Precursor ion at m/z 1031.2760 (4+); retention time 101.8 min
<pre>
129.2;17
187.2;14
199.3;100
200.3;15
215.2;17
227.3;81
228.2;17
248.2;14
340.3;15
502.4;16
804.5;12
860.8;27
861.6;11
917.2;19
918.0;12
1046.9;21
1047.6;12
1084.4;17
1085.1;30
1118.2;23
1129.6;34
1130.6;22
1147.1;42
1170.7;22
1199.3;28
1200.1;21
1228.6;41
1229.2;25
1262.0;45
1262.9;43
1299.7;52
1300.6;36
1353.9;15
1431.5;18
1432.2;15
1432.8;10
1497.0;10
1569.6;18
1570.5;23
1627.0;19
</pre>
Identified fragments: 199.3 = a(2) | 227.3 = b(2) | 1299.7 = y(35)^3 | 1262.0 = y(34)^3 or b(12) | 1129.6 = y(9) | 1199.3 = y(32)^3 | 860.8 = y(14)^2 | 1118.2 = y(19)^2 | 1130.6 = y(9)+i | 1046.9 = y(27)^3 | 917.2 = y(15)^2 | 1431.5 = y(25)^2 | 1569.6 = y(27)^2 | 1084.4 = y(28)^3 | 129.2 = y(1)-H2O | 340.3 = b(3) | 248.2 = y(2) | 804.5 = y(6)
Proposed sequence: LILTSSASVIFEGVDIKNGTEDLPYAMKPIDYYTETK
Confidence: very likely
Competing matches: nothing close
Molecular formula: C187H293N41O61S | Precursor mass error: -1.4 ppm | Share of listed intensity explained: 55% | Cleavages seen: 12 of 36 | Protein: Sterol-4-alpha-carboxylate 3-dehydrogenase, decarboxylating (NSDHL, Q15738) | Location: 140-176 | Organism: Homo sapiens | Residues the ladder does not order: T4-S5, S6-V9, F11-E12, G13-N18, G19-D22, P24-K28, P29-D31, Y32-E35, T36-K37

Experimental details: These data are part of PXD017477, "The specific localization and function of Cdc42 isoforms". Derived from Homo sapiens. The sample: strain: HEK; material: cell lysate; extract: GFP-Trap immunoprecipitation, on-bead trypsin/LysC digest; time: 2 days after transfection. Proteolysis: trypsin. Spectra were recorded on Orbitrap Fusion using HCD fragmentation. Fragment m/z values are accurate only to about 0.5.